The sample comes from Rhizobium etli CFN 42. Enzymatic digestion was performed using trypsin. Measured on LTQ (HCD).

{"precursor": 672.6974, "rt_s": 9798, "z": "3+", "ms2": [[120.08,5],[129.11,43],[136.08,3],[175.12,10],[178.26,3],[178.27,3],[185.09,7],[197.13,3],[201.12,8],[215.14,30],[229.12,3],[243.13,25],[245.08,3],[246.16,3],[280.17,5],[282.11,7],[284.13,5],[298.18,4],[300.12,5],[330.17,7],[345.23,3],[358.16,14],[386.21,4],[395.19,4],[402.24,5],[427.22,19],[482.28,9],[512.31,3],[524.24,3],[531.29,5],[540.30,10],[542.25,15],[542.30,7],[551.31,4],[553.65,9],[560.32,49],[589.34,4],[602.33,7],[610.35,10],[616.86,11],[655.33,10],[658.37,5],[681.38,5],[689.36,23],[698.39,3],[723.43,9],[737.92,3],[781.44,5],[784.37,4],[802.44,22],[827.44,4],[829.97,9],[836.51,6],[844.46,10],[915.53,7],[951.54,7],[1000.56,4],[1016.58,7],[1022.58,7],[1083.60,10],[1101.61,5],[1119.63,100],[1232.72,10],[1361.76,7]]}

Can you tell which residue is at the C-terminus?
Arginine (R)

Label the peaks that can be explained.
175.12 is y1 +R; 246.16 is y2 +A; 345.23 is y3 +V; 482.28 is y4 +H; 610.35 is y5 +Q; 723.43 is y6 +L; 836.51 is y7 +L; 951.54 is y8 +D; 1022.58 is y9 +A; 1119.63 is y10 +P; 560.32 is y10^2+; 1232.72 is y11 +I; 616.86 is y11^2+; 1361.76 is y12 +E; 681.38 is y12^2+; 737.92 is y13^2+ +L; 781.44 is y14^2+ +S; 829.97 is y15^2+ +P; 553.65 is y15^3+; 243.13 is b2 +LE; 358.16 is b3 +D; 542.25 is b5 +PS; 655.33 is b6 +L; 784.37 is b7 +E; 1101.61 is y10-18; 551.31 is y10-18^2+; 524.24 is b5-18; 827.44 is b15-18^2+; 215.14 is a2; 330.17 is a3; 185.09 is int. PS; 201.12 is int. SL; 229.12 is int. DL; 245.08 is int. ED; 280.17 is int. PSL-18; 282.11 is int. DPS-18; 284.13 is int. PAD; 298.18 is int. PSL; 300.12 is int. DPS; 427.22 is int. PSLE; 540.30 is int. PSLEI

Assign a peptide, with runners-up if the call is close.
LEDPSLEIPADLLQHVAR
Probability correct: 0.99